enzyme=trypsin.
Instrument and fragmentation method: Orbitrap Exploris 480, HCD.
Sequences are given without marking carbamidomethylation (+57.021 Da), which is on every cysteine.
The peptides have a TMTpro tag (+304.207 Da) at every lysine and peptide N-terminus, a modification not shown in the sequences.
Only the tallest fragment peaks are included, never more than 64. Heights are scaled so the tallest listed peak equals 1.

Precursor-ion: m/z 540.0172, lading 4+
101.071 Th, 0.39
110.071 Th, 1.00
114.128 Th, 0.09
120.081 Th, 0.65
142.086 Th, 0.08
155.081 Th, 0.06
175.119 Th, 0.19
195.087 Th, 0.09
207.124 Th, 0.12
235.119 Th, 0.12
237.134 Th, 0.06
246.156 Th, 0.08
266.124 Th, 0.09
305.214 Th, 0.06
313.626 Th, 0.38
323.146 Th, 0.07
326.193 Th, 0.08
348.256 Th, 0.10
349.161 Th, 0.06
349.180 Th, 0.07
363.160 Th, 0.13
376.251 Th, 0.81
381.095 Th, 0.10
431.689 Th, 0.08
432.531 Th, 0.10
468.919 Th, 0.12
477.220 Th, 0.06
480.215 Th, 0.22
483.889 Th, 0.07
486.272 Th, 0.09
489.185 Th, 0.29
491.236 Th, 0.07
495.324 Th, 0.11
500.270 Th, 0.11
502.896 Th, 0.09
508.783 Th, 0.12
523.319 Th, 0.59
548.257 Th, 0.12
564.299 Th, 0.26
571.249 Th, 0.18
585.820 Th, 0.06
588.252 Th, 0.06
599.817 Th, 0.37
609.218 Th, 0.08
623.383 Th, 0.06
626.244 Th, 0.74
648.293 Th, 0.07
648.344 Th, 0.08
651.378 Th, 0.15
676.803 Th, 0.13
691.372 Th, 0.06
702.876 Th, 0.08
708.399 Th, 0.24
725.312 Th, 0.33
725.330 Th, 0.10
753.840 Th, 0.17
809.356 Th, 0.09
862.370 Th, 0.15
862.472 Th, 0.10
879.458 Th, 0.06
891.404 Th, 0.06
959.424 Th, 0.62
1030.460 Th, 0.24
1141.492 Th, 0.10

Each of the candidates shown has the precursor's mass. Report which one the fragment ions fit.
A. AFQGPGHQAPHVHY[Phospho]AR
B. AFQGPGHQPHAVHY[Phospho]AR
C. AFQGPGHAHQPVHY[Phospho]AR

Result: A, AFQGPGHQAPHVHY[Phospho]AR. Matched b and y ions by option: 29 for A, 24 for B and 21 for C.

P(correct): 99%
Fragment ions: 101.07 = imm(Q), 110.07 = imm(H), 120.08 = imm(F), 155.08 = internal-GP, 175.12 = y1, 195.09 = internal-GH, 207.12 = internal-PH-CO, 235.12 = internal-PH, 237.13 = internal-HV, 246.16 = y2, 266.12 = internal-HQ, 305.21 = cleaved tag, 313.63 = y4 2+, 323.15 = internal-GHQ, 348.26 = a1, 349.16 = internal-GPGH, 363.16 = y5 2+, 376.25 = b1, 381.10 = internal-HY[Phospho], 431.69 = y6 2+, 432.53 = y10 3+, 480.22 = y7 2+, 483.89 = y12 3+, 489.19 = y3, 491.24 = internal-PGHQA, 495.32 = a2, 500.27 = b7 2+, 502.90 = y13 3+, 523.32 = b2, 564.30 = b8 2+, 571.25 = y9-NH3 2+, 599.82 = b9 2+, 609.22 = y4-NH3, 623.38 = a3, 626.24 = y4, 648.29 = y10 2+, 648.34 = b10 2+, 651.38 = b3, 676.80 = y11 2+, 691.37 = b4-NH3, 708.40 = b4, 725.31 = y5, 725.33 = y12 2+, 753.84 = y13 2+, 809.36 = y14-NH3 2+, 862.37 = y6, 862.47 = b6, 891.40 = y15 2+, 959.42 = y7, 1030.46 = y8, 1141.49 = y9-NH3